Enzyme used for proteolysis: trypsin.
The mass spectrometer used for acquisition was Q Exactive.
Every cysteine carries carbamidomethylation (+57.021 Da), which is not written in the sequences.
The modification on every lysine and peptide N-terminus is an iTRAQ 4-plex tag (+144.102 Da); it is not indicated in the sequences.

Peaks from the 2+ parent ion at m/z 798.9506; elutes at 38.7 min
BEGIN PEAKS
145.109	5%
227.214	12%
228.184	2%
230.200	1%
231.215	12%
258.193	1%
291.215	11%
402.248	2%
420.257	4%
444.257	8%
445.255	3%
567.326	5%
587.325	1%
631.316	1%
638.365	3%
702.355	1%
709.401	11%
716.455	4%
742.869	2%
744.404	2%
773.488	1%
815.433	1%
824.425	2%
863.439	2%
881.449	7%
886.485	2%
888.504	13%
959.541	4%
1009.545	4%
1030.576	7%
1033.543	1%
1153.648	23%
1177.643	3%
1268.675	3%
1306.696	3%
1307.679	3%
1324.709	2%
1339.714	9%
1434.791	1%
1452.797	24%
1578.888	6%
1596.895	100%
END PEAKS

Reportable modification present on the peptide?
The answer is no.

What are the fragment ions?
y(1) 291.215 | y(2) 420.257 | y(3) 567.326 | y(4) 638.365 | y(5) 709.401 | y(6) 824.425 | y(7) 881.449 | y(8) 1153.648 | y(9) 1268.675 | y(10) 1339.714 | b(1) 258.193 | b(3) 444.257 | b(4) 716.455 | b(6) 888.504 | b(7) 959.541 | b(8) 1030.576 | b(9) 1177.643 | b(10) 1306.696 | y(2)-H2O 402.248 | y(7)-H2O 863.439 | a(1) 230.200 | p 1596.895 | int. DKG 445.255 | whole tag 145.109

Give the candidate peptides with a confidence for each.
LADKGDAAFEK [high, 99%]

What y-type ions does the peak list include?
y1, y2, y3, y4, y5, y6, y7, y8, y9 and y10.

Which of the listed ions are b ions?
b1, b3, b4, b6, b7, b8, b9 and b10.